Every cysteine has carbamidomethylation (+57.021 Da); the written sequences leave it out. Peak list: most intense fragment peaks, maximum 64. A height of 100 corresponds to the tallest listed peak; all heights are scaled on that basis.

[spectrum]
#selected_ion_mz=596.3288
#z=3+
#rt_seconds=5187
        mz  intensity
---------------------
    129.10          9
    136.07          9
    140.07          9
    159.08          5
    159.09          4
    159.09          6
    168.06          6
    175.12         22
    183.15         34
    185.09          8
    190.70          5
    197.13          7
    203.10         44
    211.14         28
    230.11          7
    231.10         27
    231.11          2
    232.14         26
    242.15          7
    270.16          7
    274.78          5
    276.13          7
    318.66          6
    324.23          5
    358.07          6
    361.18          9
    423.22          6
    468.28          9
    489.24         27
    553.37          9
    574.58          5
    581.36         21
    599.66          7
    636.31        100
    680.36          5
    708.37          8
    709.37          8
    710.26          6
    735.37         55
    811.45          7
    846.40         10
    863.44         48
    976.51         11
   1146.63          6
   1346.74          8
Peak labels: 175.12 -> y1 +R, 232.14 -> y2 +G, 361.18 -> y3 +E, 489.24 -> y4 +Q, 636.31 -> y5 +F, 318.66 -> y5++, 735.37 -> y6 +V, 863.44 -> y7 +Q, 976.51 -> y8 +L, 1146.63 -> y10 +GL, 1346.74 -> y12 +LS, 231.10 -> b2 +TE, 811.45 -> b8, 846.40 -> y7-NH3, 680.36 -> b7-H2O, 203.10 -> a2, 183.15 -> int PI-CO, 211.14 -> int PI, 242.15 -> int LQ, 276.13 -> int FQ, 324.23 -> int PIL, 468.28 -> int PILSG, 581.36 -> int PILSGL
Proposed peptides:
#1 TEPILSGLLQVFQEGR	99%
Mods: none
Chemical formula: C80H131N21O25
Precursor error: +1.2 ppm
Bond coverage: 11 of 15
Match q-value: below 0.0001
Protein match: Eukaryotic translation initiation factor 3 subunit M (PTTT1_LOCUS25310, A0A8J9S7X9)
Organism: Phaeodactylum tricornutum
Precursor neutral mass: 1785.965 Da

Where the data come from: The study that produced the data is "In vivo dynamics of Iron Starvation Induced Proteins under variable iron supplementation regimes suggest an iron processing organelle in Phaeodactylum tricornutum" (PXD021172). Sampled organism(s): Phaeodactylum tricornutum. The proteins had been digested by trypsin. Instrument used: Q Exactive Plus.